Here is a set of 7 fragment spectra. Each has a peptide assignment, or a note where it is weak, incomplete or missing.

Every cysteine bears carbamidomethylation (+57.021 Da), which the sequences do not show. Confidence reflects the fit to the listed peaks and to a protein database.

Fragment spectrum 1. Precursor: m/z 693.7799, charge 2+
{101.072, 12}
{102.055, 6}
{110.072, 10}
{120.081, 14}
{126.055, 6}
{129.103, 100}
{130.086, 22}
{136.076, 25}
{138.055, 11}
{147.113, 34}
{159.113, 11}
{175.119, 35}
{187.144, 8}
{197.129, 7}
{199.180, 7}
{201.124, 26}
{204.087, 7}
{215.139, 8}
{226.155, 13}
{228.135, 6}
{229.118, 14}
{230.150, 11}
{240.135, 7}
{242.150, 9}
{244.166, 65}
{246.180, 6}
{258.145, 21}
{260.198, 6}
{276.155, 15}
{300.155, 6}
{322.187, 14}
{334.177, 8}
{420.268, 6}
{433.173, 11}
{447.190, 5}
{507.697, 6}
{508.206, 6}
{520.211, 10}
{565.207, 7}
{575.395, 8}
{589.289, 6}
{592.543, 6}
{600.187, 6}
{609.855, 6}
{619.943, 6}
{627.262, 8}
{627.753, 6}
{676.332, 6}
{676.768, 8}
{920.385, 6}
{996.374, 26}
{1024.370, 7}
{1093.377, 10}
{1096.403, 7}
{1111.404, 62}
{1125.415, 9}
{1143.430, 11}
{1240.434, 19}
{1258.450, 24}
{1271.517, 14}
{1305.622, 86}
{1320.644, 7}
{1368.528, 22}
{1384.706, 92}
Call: DLIQDQNMDEK + a calcium ion in place of two protons (+37.947 Da) (site open)
Confidence in the match: very likely, 90%
Precursor neutral mass: 1385.545 Da
Fragment matches:
* 101.072 = immonium Q
* 102.055 = immonium E
* 129.103 = y1-H2O
* 130.086 = y1-NH3
* 147.113 = y1
* 201.124 = a2
* 229.118 = b2
* 258.145 = y2-H2O
* 276.155 = y2
* 508.206 = internal LIQD(ca)
* 627.262 = y10-H2O^2+
* 627.753 = y10-NH3^2+
* 996.374 = b8
* 1093.377 = b9-H2O
* 1111.404 = b9
* 1240.434 = b10
* 1271.517 = y10

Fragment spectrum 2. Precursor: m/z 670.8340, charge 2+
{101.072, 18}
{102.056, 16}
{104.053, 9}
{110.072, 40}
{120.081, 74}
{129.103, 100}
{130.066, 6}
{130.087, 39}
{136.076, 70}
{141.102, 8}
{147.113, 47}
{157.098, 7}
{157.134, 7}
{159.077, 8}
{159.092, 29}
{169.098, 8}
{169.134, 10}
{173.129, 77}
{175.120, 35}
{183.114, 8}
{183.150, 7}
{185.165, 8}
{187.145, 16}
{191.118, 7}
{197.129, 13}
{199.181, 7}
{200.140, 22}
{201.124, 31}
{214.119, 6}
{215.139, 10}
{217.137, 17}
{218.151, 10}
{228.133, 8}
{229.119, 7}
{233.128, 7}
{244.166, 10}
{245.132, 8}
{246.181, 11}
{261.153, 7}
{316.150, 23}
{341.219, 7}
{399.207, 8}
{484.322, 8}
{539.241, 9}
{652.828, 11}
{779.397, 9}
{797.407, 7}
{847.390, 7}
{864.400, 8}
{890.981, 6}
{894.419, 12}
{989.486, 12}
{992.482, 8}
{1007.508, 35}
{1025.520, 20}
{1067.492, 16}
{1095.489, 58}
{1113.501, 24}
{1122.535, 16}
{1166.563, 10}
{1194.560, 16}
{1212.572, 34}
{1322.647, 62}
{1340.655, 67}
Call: SLDLDSIIAEVK with a calcium ion in place of two protons (+37.947 Da) (unlocalised)
Confidence in the match: toss-up, 40%
Precursor neutral mass: 1339.653 Da
Fragment matches:
* 129.103 = y1-H2O
* 130.087 = y1-NH3
* 147.113 = y1
* 173.129 = a2
* 183.114 = b2-H2O
* 201.124 = b2
* 246.181 = y2
* 316.150 = b3
* 399.207 = y7^2+
* 779.397 = y7-H2O
* 797.407 = y7
* 894.419 = y8-H2O
* 1007.508 = y9-H2O
* 1025.520 = y9
* 1067.492 = a10
* 1095.489 = b10
* 1122.535 = y10-H2O
* 1166.563 = a11
* 1194.560 = b11
* 1340.655 = precursor

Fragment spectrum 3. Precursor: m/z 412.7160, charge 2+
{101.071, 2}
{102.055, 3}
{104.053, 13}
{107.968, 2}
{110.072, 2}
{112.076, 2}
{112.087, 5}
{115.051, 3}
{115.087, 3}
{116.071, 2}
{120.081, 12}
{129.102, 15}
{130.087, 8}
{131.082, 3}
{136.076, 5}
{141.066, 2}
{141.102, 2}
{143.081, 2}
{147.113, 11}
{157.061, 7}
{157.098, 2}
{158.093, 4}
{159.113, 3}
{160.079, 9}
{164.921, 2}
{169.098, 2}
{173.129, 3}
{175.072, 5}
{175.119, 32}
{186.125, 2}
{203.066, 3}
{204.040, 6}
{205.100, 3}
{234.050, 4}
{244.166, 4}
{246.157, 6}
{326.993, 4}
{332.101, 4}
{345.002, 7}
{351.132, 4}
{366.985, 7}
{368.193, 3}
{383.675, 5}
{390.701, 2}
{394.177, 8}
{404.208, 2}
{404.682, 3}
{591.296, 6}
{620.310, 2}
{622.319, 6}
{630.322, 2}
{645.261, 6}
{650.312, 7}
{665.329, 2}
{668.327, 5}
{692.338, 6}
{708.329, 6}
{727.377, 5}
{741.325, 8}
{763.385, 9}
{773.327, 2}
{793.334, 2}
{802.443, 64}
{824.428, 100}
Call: PPASPEAR
Confidence in the match: toss-up, 45%
Precursor neutral mass: 823.417 Da
Fragment matches:
* 102.055 = immonium E
* 112.087 = immonium R-NH3
* 158.093 = y1-NH3
* 175.119 = y1
* 246.157 = y2
* 404.208 = precursor-NH3^2+
* 622.319 = a7
* 630.322 = y6
* 650.312 = b7
* 727.377 = y7
* 824.428 = precursor

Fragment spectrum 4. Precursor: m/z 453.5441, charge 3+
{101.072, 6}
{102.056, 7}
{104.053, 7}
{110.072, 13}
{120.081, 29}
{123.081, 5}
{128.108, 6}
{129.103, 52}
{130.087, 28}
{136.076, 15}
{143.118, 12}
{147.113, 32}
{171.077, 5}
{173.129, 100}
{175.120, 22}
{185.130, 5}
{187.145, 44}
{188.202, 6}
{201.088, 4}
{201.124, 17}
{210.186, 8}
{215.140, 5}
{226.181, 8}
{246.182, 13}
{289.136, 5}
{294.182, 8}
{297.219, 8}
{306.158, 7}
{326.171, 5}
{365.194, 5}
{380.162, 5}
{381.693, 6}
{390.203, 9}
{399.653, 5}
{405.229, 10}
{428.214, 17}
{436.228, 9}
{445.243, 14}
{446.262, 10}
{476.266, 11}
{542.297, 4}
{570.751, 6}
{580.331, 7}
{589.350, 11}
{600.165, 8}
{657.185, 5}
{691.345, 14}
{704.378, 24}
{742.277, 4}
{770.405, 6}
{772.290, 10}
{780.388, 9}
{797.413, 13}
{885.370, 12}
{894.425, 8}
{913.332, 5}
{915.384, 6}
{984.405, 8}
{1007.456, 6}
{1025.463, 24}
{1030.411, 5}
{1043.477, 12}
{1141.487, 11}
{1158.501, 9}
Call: SLDMDSIIAEVK, carrying a calcium ion in place of two protons (+37.947 Da) at an undetermined site
Confidence in the match: very likely, 90%
Precursor neutral mass: 1357.610 Da
Fragment matches:
* 102.056 = immonium E
* 104.053 = immonium M
* 129.103 = y1-H2O
* 130.087 = y1-NH3
* 147.113 = y1
* 173.129 = a2
* 201.124 = b2
* 246.182 = y2
* 446.262 = y4
* 570.751 = y10-H2O^2+
* 600.165 = b5
* 894.425 = y8-H2O
* 984.405 = b9
* 1025.463 = y9-H2O
* 1043.477 = y9
* 1141.487 = y10-NH3
* 1158.501 = y10

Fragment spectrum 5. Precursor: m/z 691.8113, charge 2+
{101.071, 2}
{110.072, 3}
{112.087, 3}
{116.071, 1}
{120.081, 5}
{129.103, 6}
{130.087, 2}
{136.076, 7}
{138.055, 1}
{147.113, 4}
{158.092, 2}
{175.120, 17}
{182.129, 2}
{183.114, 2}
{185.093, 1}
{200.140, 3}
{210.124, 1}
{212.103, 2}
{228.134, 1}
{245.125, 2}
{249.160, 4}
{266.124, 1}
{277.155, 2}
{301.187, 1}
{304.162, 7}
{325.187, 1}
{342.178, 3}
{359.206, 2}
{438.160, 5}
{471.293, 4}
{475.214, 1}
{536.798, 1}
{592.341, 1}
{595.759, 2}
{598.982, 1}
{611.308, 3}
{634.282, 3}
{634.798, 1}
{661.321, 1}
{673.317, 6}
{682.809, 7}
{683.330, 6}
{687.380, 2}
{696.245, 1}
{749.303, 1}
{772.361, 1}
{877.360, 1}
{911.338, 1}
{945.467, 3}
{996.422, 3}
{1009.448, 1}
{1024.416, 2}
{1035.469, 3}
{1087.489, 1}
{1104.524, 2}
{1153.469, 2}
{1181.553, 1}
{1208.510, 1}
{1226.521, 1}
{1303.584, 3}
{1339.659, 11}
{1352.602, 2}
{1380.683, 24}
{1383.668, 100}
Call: VGGSDEEASGIPSR with a sodium ion in place of a proton (+21.982 Da) (unlocalised)
Confidence in the match: toss-up, 40%
Precursor neutral mass: 1381.608 Da
Fragment matches:
* 112.087 = immonium R-NH3
* 129.103 = a2
* 158.092 = y1-NH3
* 175.120 = y1
* 245.125 = y2-NH3
* 342.178 = y3-NH3
* 359.206 = y3
* 438.160 = b5
* 682.809 = precursor-H2O^2+
* 687.380 = y7
* 696.245 = b7
* 911.338 = b10
* 945.467 = y9
* 996.422 = a11
* 1024.416 = b11
* 1208.510 = b13
* 1226.521 = y12

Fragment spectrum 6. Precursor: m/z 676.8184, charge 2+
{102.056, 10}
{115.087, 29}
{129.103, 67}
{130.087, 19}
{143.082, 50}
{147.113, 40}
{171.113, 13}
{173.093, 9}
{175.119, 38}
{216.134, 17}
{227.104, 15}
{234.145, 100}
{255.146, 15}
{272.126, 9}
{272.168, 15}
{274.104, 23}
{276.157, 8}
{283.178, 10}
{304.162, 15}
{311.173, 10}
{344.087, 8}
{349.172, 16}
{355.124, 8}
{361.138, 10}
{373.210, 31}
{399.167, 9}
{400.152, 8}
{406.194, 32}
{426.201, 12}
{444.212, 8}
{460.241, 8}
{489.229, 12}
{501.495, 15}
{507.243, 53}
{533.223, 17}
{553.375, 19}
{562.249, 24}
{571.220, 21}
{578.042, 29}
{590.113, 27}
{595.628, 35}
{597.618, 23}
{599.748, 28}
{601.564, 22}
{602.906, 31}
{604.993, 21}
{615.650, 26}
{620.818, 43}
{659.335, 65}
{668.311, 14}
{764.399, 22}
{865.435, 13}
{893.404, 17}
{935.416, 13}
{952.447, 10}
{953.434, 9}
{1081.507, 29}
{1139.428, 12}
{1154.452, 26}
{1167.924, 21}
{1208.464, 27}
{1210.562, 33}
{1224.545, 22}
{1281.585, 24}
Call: no confident match
Precursor neutral mass: 1351.622 Da

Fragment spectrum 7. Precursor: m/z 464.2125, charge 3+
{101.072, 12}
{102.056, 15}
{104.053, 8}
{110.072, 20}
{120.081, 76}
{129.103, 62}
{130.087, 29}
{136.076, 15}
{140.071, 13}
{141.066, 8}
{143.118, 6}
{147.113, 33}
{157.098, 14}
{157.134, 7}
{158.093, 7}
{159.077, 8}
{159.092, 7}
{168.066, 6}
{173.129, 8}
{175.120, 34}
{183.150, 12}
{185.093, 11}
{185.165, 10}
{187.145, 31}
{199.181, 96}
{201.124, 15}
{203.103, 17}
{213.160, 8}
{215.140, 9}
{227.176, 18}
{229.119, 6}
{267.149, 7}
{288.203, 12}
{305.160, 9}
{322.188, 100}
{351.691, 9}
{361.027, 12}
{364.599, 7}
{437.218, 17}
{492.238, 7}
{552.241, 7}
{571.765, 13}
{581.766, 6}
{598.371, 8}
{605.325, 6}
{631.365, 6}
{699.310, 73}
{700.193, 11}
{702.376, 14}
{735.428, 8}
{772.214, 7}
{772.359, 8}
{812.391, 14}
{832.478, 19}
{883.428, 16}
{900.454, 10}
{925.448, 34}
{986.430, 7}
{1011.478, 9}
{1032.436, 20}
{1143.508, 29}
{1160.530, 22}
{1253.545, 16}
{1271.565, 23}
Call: TEMENEFVLIK with a calcium ion in place of two protons (+37.947 Da); the site is not settled
Confidence in the match: very likely, 90%
Precursor neutral mass: 1389.616 Da
Fragment matches:
* 102.056 = immonium E
* 104.053 = immonium M
* 120.081 = immonium F
* 129.103 = y1-H2O
* 130.087 = y1-NH3
* 147.113 = y1
* 187.145 = y3^2+
* 203.103 = a2
* 571.765 = y9-H2O^2+
* 772.214 = b6
* 883.428 = y7-NH3
* 900.454 = y7
* 1011.478 = y8-H2O
* 1143.508 = y9-NH3
* 1160.530 = y9
* 1271.565 = y10-H2O

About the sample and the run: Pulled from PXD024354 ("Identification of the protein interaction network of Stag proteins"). Origin (species): Homo sapiens. The study maps chromatin-bound STAG1 (SA1) interaction partners in HCT116 cells with and without acute auxin-induced RAD21 (cohesin) degradation. SA1 immunoprecipitations from untreated, auxin-treated, control siRNA and SA1 siRNA cells, plus IgG mock pulldowns, were compared by label-free quantification in three biological replicates. For digestion, trypsin was used. Analysis was carried out on Q Exactive. Note that fragments of known charge are reported as if singly charged.